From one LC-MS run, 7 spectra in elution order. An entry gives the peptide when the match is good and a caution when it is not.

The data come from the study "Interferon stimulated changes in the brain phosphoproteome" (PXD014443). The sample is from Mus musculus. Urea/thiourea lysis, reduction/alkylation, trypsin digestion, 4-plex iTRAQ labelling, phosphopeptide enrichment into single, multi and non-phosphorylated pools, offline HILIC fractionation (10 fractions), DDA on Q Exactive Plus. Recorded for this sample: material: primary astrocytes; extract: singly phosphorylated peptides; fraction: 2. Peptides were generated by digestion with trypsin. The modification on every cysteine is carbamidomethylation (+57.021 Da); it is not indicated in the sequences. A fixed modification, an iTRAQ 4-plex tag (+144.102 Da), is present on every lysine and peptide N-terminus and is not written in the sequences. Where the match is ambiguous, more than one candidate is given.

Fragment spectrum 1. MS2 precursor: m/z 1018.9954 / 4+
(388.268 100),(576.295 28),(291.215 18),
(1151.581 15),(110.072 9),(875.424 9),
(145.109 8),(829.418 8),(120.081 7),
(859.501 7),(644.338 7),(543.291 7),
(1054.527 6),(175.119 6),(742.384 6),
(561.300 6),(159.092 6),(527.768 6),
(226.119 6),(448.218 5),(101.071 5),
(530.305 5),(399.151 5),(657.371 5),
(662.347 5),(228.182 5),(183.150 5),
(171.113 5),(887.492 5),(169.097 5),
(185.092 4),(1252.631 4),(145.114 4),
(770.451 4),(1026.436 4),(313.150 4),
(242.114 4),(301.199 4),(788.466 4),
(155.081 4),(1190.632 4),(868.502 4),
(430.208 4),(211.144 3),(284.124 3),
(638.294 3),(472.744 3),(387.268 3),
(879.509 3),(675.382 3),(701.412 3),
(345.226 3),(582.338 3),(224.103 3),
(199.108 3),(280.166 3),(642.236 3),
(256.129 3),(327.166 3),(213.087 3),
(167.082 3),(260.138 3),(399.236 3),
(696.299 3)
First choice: DTSLTSGS[+79.9663]PTSDLGQTWNNSKLPGEDQN[+0.9840]GLVDPK at M+1, weak, 40% or DTSLTSGS[+79.9663]PTSDLGQTWNNSKLPGEDQNGLVDPK at M+2, very weak, 10%
Peak labels for the first candidate:
(388.268 100) y2,(576.295 28) ?,(291.215 18) y1,
(1151.581 15) ?,(110.072 9) ?,(875.424 9) b8-H3PO4,
(145.109 8) tag ion,(829.418 8) ?,(120.081 7) ?,
(859.501 7) ?,(644.338 7) b5-H2O,(543.291 7) b4-H2O,
(1054.527 6) ?,(175.119 6) ?,(742.384 6) ?,
(561.300 6) b4,(159.092 6) imm(W),(527.768 6) ?,
(226.119 6) ?,(448.218 5) b3,(101.071 5) imm(Q),
(530.305 5) ?,(399.151 5) internal PGED,(657.371 5) ?,
(662.347 5) b5,(228.182 5) ?,(183.150 5) internal LP-CO,
(171.113 5) internal LG,(887.492 5) y7,(169.097 5) ?,
(185.092 4) internal DP-CO,(1252.631 4) ?,(145.114 4) ?,
(770.451 4) ?,(1026.436 4) ?,(313.150 4) ?,
(242.114 4) ?,(301.199 4) ?,(788.466 4) ?,
(155.081 4) internal PG,(1190.632 4) ?,(868.502 4) ?,
(430.208 4) b3-H2O,(211.144 3) internal LP,(284.124 3) internal PGE,
(638.294 3) ?,(472.744 3) ?,(387.268 3) ?,
(879.509 3) ?,(675.382 3) ?,(701.412 3) ?,
(345.226 3) ?,(582.338 3) ?,(224.103 3) ?,
(199.108 3) internal PT,(280.166 3) ?,(642.236 3) internal PGEDQN[+0.9840],
(256.129 3) ?,(327.166 3) ?,(213.087 3) internal DP,
(167.082 3) ?,(260.138 3) b1,(399.236 3) ?,
(696.299 3) ?

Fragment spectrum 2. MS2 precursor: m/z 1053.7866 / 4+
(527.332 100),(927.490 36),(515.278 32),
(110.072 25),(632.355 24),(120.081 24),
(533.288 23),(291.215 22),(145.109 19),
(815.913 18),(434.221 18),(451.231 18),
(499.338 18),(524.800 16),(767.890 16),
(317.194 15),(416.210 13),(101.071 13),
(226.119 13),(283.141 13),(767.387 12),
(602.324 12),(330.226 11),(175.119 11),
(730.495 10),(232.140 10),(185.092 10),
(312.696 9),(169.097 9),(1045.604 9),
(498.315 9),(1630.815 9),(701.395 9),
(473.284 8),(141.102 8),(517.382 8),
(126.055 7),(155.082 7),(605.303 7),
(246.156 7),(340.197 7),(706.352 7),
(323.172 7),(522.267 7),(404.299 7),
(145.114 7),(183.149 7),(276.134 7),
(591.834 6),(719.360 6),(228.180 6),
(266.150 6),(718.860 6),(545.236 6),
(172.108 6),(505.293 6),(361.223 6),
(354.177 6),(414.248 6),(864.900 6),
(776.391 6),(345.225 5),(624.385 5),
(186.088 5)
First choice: TAPLPPAGQATTFQMTLNGKPAPPPQSQS[+79.9663]PEVEQLGR at M+2, weak, 60% or TAPLPPAGQATTFQMTLN[+0.9840]GKPAPPPQS[+79.9663]QSPEVEQLGR at M+1, very weak, 15% or TAPLPPAGQATTFQMTLNGKPAPPPQS[+79.9663]QSPEVEQLGR at M+2, very weak, 15%
Peak labels for the first candidate:
(527.332 100) b4,(927.490 36) y8,(515.278 32) ?,
(110.072 25) ?,(632.355 24) ?,(120.081 24) imm(F),
(533.288 23) ?,(291.215 22) ?,(145.109 19) tag ion,
(815.913 18) y15-H3PO4²⁺,(434.221 18) ?,(451.231 18) internal PPAGQ,
(499.338 18) a4,(524.800 16) ?,(767.890 16) y14-H3PO4²⁺ 13C,
(317.194 15) b2,(416.210 13) ?,(101.071 13) imm(Q),
(226.119 13) internal PAG,(283.141 13) ?,(767.387 12) y14-H3PO4²⁺,
(602.324 12) y5,(330.226 11) ?,(175.119 11) y1,
(730.495 10) ?,(232.140 10) y2,(185.092 10) ?,
(312.696 9) ?,(169.097 9) ?,(1045.604 9) ?,
(498.315 9) internal GKPA,(1630.815 9) y15-H3PO4,(701.395 9) y6,
(473.284 8) y4,(141.102 8) ?,(517.382 8) ?,
(126.055 7) ?,(155.082 7) ?,(605.303 7) ?,
(246.156 7) b1,(340.197 7) ?,(706.352 7) ?,
(323.172 7) internal PPQ,(522.267 7) internal PPAGQA,(404.299 7) ?,
(145.114 7) ?,(183.149 7) ?,(276.134 7) ?,
(591.834 6) ?,(719.360 6) y13-H3PO4²⁺ 13C,(228.180 6) ?,
(266.150 6) internal PPA,(718.860 6) y13-H3PO4²⁺,(545.236 6) ?,
(172.108 6) ?,(505.293 6) ?,(361.223 6) ?,
(354.177 6) internal PAGQ,(414.248 6) b3,(864.900 6) y15²⁺,
(776.391 6) ?,(345.225 5) y3,(624.385 5) b5,
(186.088 5) ?

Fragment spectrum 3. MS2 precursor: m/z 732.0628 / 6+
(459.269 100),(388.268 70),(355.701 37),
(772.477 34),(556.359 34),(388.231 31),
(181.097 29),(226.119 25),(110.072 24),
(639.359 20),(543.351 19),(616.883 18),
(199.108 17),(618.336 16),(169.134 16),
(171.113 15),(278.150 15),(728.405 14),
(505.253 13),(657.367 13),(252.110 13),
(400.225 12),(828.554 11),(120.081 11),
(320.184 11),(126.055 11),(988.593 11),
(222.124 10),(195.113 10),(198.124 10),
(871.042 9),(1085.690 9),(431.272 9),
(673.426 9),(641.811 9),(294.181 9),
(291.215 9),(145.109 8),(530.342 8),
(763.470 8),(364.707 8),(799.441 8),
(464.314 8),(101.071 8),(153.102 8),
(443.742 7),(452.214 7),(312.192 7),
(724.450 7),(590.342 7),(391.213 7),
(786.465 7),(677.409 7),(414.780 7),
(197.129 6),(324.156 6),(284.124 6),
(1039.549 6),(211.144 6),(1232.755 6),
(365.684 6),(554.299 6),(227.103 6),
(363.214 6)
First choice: ATAAPTAASST[+79.9663]PPPEGATPQPGVHNLPVPTLFGTVKPAPK at M+2, weak, 45% or ATAAPTAASSTPPPEGAT[+79.9663]PQPGVHNLPVPTLFGTVKPAPK at M+2, very weak, 20% or ATAAPTAASS[+79.9663]TPPPEGATPQPGVHNLPVPTLFGTVKPAPK at M+2, very weak, 15%
Peak labels for the first candidate:
(459.269 100) b4,(388.268 70) y2,(355.701 37) ?,
(772.477 34) y12²⁺,(556.359 34) y4,(388.231 31) b3,
(181.097 29) internal PT-H2O,(226.119 25) internal PQ,(110.072 24) imm(H),
(639.359 20) b6-H2O,(543.351 19) y8²⁺,(616.883 18) y9²⁺,
(199.108 17) internal PT,(618.336 16) internal PGVHNL,(169.134 16) internal PV-CO,
(171.113 15) internal PT-CO,(278.150 15) ?,(728.405 14) b7,
(505.253 13) internal PGVHN,(657.367 13) b6,(252.110 13) internal HN,
(400.225 12) ?,(828.554 11) y5,(120.081 11) imm(F),
(320.184 11) ?,(126.055 11) ?,(988.593 11) ?,
(222.124 10) ?,(195.113 10) internal PP,(198.124 10) internal PQ-CO,
(871.042 9) ?,(1085.690 9) y8,(431.272 9) a4,
(673.426 9) y10²⁺,(641.811 9) ?,(294.181 9) internal PVP,
(291.215 9) y1,(145.109 8) tag ion,(530.342 8) internal GTVK,
(763.470 8) y12-H2O²⁺,(364.707 8) ?,(799.441 8) b8,
(464.314 8) y6²⁺,(101.071 8) imm(Q),(153.102 8) ?,
(443.742 7) ?,(452.214 7) internal PPEGA,(312.192 7) internal PTL,
(724.450 7) ?,(590.342 7) ?,(391.213 7) ?,
(786.465 7) y20³⁺,(677.409 7) ?,(414.780 7) y5²⁺,
(197.129 6) internal PV,(324.156 6) internal PPE,(284.124 6) internal PEG,
(1039.549 6) ?,(211.144 6) internal LP,(1232.755 6) y9,
(365.684 6) ?,(554.299 6) ?,(227.103 6) internal PE,
(363.214 6) ?

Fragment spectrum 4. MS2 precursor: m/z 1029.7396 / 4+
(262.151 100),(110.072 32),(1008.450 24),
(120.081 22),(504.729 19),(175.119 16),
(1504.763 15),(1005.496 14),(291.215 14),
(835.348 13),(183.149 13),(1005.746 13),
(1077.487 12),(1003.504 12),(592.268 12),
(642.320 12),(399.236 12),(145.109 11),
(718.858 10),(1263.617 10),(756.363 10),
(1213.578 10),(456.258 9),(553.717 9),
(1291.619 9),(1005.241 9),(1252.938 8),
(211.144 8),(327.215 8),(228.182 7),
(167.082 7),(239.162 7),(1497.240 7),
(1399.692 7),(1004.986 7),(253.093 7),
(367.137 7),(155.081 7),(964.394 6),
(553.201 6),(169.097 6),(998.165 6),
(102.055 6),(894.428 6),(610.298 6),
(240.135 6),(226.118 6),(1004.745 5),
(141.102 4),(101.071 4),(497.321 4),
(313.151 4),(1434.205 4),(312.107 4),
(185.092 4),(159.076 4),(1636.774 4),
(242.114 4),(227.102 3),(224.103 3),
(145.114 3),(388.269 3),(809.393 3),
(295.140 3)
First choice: S[+79.9663]LEGENHDPLSSVVKEEQMAESKLENESQDSR at M+2, very strong, 98%
Modified residues: phosphorylation on S1 | Backbone bonds with an ion: 12 of 31
Peak labels:
(262.151 100) y2,(110.072 32) imm(H),(1008.450 24) b8-H3PO4,
(120.081 22) ?,(504.729 19) b8-H3PO4²⁺,(175.119 16) y1,
(1504.763 15) y24²⁺,(1005.496 14) ?,(291.215 14) ?,
(835.348 13) y7,(183.149 13) internal PL-CO,(1005.746 13) ?,
(1077.487 12) y9,(1003.504 12) y24³⁺,(592.268 12) y5,
(642.320 12) b5-H3PO4,(399.236 12) ?,(145.109 11) tag ion,
(718.858 10) y11²⁺,(1263.617 10) ?,(756.363 10) b6-H3PO4,
(1213.578 10) y18²⁺,(456.258 9) b3-H3PO4,(553.717 9) b8²⁺,
(1291.619 9) ?,(1005.241 9) ?,(1252.938 8) ?,
(211.144 8) internal PL,(327.215 8) b2-H3PO4,(228.182 7) ?,
(167.082 7) ?,(239.162 7) ?,(1497.240 7) ?,
(1399.692 7) y22²⁺,(1004.986 7) ?,(253.093 7) internal HD,
(367.137 7) internal NHD,(155.081 7) ?,(964.394 6) y8,
(553.201 6) ?,(169.097 6) ?,(998.165 6) ?,
(102.055 6) imm(E),(894.428 6) ?,(610.298 6) ?,
(240.135 6) ?,(226.118 6) ?,(1004.745 5) precursor-H3PO4⁴⁺,
(141.102 4) ?,(101.071 4) imm(Q),(497.321 4) ?,
(313.151 4) ?,(1434.205 4) ?,(312.107 4) b1,
(185.092 4) ?,(159.076 4) ?,(1636.774 4) y13,
(242.114 4) ?,(227.102 3) ?,(224.103 3) ?,
(145.114 3) ?,(388.269 3) ?,(809.393 3) y18³⁺,
(295.140 3) ?

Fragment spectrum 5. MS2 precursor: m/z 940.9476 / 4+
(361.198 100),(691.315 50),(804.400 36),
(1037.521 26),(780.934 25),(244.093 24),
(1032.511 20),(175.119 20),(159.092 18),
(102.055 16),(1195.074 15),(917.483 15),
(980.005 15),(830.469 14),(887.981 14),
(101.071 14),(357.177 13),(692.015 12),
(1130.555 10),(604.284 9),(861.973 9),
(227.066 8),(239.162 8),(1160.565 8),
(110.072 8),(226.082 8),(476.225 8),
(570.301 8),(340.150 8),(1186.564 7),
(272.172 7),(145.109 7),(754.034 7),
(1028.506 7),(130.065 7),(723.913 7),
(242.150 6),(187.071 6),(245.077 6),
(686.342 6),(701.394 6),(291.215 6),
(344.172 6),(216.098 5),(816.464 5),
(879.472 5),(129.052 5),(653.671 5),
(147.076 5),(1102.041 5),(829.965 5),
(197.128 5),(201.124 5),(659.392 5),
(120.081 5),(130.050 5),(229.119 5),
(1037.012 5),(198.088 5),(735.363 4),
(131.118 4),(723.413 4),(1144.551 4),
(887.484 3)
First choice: ELQKKEEENVDS[+79.9663]DDEGELQDLLSQDWR at M+1, very strong, 99%
Modified residues: phosphorylation on S12 | Backbone bonds with an ion: 14 of 26
Peak labels:
(361.198 100) y2,(691.315 50) y5,(804.400 36) y6,
(1037.521 26) b14-H3PO4²⁺,(780.934 25) b9²⁺,(244.093 24) internal EN,
(1032.511 20) y8,(175.119 20) y1,(159.092 18) imm(W),
(102.055 16) imm(E),(1195.074 15) b17-H3PO4²⁺,(917.483 15) y7,
(980.005 15) b13-H3PO4²⁺,(830.469 14) b10²⁺,(887.981 14) b11²⁺,
(101.071 14) imm(Q),(357.177 13) internal LQD,(692.015 12) ?,
(1130.555 10) b16-H3PO4²⁺,(604.284 9) y4,(861.973 9) ?,
(227.066 8) internal DE-H2O,(239.162 8) ?,(1160.565 8) y9,
(110.072 8) ?,(226.082 8) internal EN-H2O,(476.225 8) y3,
(570.301 8) ?,(340.150 8) ?,(1186.564 7) ?,
(272.172 7) ?,(145.109 7) tag ion,(754.034 7) ?,
(1028.506 7) ?,(130.065 7) ?,(723.913 7) b8²⁺,
(242.150 6) internal LQ,(187.071 6) internal EG,(245.077 6) internal DE,
(686.342 6) ?,(701.394 6) ?,(291.215 6) ?,
(344.172 6) y2-NH3,(216.098 5) internal SQ,(816.464 5) ?,
(879.472 5) b11-NH3²⁺,(129.052 5) ?,(653.671 5) ?,
(147.076 5) ?,(1102.041 5) b15-H3PO4²⁺,(829.965 5) ?,
(197.128 5) ?,(201.124 5) internal LS,(659.392 5) b7²⁺,
(120.081 5) ?,(130.050 5) ?,(229.119 5) internal DL,
(1037.012 5) ?,(198.088 5) internal SQ-H2O,(735.363 4) ?,
(131.118 4) ?,(723.413 4) ?,(1144.551 4) ?,
(887.484 3) ?

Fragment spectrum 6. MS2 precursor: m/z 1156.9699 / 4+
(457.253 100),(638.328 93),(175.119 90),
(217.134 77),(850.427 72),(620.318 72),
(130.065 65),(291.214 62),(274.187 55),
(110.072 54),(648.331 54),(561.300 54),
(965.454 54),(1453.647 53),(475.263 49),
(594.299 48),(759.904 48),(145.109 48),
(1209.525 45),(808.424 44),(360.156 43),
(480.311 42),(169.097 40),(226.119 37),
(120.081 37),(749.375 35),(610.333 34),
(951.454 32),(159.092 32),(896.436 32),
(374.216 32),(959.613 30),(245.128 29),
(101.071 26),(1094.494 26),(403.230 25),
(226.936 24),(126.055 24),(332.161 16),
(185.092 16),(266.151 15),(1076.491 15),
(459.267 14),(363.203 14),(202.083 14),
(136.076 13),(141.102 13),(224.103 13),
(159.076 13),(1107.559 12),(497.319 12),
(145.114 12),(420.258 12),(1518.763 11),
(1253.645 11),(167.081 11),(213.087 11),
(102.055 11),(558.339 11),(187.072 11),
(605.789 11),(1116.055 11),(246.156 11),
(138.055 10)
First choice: TQTYPTDWS[+79.9663]DDESNNPFSSTDANGDSNPFDEDTTSGTEVR at M+1, very weak, 30% or TQTYPTDWSDDES[+79.9663]NNPFSSTDANGDSNPFDEDTTSGTEVR at M+1, very weak, 10% or TQTYPTDWSDDESNNPFSSTDANGDS[+79.9663]NPFDEDTTSGTEVR at M+1, very weak, 10% or TQTYPTDWSDDESNNPFS[+79.9663]STDANGDSNPFDEDTTSGTEVR at M+1, very weak, 10%
Peak labels for the first candidate:
(457.253 100) b3-H2O,(638.328 93) b4,(175.119 90) y1,
(217.134 77) internal PF-CO,(850.427 72) y8,(620.318 72) b4-H2O,
(130.065 65) ?,(291.214 62) ?,(274.187 55) y2,
(110.072 54) ?,(648.331 54) y6,(561.300 54) y5,
(965.454 54) y9,(1453.647 53) y13,(475.263 49) b3,
(594.299 48) ?,(759.904 48) ?,(145.109 48) tag ion,
(1209.525 45) y11,(808.424 44) ?,(360.156 43) internal PFD,
(480.311 42) ?,(169.097 40) ?,(226.119 37) ?,
(120.081 37) imm(F),(749.375 35) y7,(610.333 34) a4,
(951.454 32) b7,(159.092 32) imm(W),(896.436 32) ?,
(374.216 32) b2,(959.613 30) ?,(245.128 29) internal PF,
(101.071 26) imm(Q),(1094.494 26) y10,(403.230 25) y3,
(226.936 24) ?,(126.055 24) ?,(332.161 16) internal PFS,
(185.092 16) ?,(266.151 15) ?,(1076.491 15) y10-H2O,
(459.267 14) ?,(363.203 14) ?,(202.083 14) internal SN,
(136.076 13) imm(Y),(141.102 13) ?,(224.103 13) ?,
(159.076 13) internal GT,(1107.559 12) ?,(497.319 12) ?,
(145.114 12) ?,(420.258 12) ?,(1518.763 11) ?,
(1253.645 11) ?,(167.081 11) ?,(213.087 11) ?,
(102.055 11) imm(E),(558.339 11) ?,(187.072 11) internal DA,
(605.789 11) ?,(1116.055 11) ?,(246.156 11) b1,
(138.055 10) ?

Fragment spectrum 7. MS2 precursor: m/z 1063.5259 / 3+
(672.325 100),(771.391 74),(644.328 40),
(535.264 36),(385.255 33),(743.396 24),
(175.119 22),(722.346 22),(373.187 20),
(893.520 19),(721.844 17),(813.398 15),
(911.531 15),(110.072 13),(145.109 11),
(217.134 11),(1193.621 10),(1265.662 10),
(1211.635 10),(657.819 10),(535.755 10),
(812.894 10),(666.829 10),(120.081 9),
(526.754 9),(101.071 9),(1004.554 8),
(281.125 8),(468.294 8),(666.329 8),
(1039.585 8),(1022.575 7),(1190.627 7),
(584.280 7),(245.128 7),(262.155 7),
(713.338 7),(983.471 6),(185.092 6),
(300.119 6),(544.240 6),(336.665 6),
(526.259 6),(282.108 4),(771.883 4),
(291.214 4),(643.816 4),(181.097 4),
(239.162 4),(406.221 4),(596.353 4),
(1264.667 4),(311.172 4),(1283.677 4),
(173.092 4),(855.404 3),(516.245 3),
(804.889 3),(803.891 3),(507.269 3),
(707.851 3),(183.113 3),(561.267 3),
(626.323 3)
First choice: FGGEHVPN[+0.9840]SPFQVT[+79.9663]ALAGDQPTVQTPLR, strong, 90%
Modified residues: deamidation on N8 and phosphorylation on T14 | Mass error: +3.1 ppm | Backbone bonds with an ion: 14 of 27
Peak labels:
(672.325 100) b5,(771.391 74) b6,(644.328 40) a5,
(535.264 36) b4,(385.255 33) y3,(743.396 24) a6,
(175.119 22) y1,(722.346 22) b12²⁺ 13C,(373.187 20) internal PFQ,
(893.520 19) y8-H2O,(721.844 17) b12²⁺,(813.398 15) b14-H3PO4²⁺ 13C,
(911.531 15) y8,(110.072 13) imm(H),(145.109 11) tag ion,
(217.134 11) internal PF-CO,(1193.621 10) y11-H2O,(1265.662 10) ?,
(1211.635 10) y11,(657.819 10) b11²⁺,(535.755 10) b9²⁺,
(812.894 10) b14-H3PO4²⁺,(666.829 10) ?,(120.081 9) imm(F),
(526.754 9) b9-H2O²⁺,(101.071 9) imm(Q),(1004.554 8) ?,
(281.125 8) ?,(468.294 8) y4-H2O,(666.329 8) ?,
(1039.585 8) y9,(1022.575 7) ?,(1190.627 7) ?,
(584.280 7) b10²⁺,(245.128 7) internal PF,(262.155 7) ?,
(713.338 7) b12-NH3²⁺,(983.471 6) b8,(185.092 6) internal SP,
(300.119 6) internal PN[+0.9840]S,(544.240 6) internal PN[+0.9840]SPF,(336.665 6) b5²⁺,
(526.259 6) ?,(282.108 4) internal PN[+0.9840]S-H2O,(771.883 4) ?,
(291.214 4) ?,(643.816 4) ?,(181.097 4) ?,
(239.162 4) ?,(406.221 4) b3,(596.353 4) y5-H2O,
(1264.667 4) y12-H2O,(311.172 4) ?,(1283.677 4) ?,
(173.092 4) ?,(855.404 3) ?,(516.245 3) ?,
(804.889 3) ?,(803.891 3) ?,(507.269 3) a4,
(707.851 3) ?,(183.113 3) ?,(561.267 3) ?,
(626.323 3) ?